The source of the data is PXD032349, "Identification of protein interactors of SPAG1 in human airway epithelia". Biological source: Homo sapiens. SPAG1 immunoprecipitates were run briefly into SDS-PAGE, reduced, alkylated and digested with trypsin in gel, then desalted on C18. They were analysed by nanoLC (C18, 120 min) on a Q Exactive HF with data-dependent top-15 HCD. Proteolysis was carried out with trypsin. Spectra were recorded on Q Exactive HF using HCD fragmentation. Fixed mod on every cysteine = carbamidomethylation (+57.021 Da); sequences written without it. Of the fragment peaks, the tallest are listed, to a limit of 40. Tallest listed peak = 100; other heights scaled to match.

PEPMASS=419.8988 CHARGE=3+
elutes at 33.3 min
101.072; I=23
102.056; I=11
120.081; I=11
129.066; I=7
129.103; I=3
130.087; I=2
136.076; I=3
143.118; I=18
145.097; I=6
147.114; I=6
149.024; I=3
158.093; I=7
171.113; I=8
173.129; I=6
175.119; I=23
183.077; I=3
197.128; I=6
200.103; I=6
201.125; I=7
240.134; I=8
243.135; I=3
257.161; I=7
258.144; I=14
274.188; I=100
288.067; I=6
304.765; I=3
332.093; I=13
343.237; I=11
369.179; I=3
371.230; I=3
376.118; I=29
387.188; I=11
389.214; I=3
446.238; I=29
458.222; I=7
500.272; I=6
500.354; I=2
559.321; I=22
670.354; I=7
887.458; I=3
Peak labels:
175.119	y1
274.188	y2
389.214	y3
446.238	y4
559.321	y5
887.458	y8
201.125	b2
258.144	b3
371.230	b4
500.272	b5
158.093	y1-NH3
257.161	y2-NH3
670.354	y6-NH3
240.134	b3-H2O
173.129	a2
343.237	a4
143.118	int(GI-CO)
171.113	int(GI)
200.103	int(AQ)
243.135	int(IE)
387.188	int(SGIE)
101.072	immonium Q
102.056	immonium E
What it could be:
  ISGIEAQLGDVR, 99%
Modifications: none; Theoretical neutral mass: 1256.6725 Da; Mass error: +1.7 ppm; Source protein: Keratin, type I cytoskeletal 19 (KRT19, P08727); Residues: 342-353; Organism: Homo sapiens; Observed mass: 1256.675 Da; Peptide ends: one end was not made by the enzyme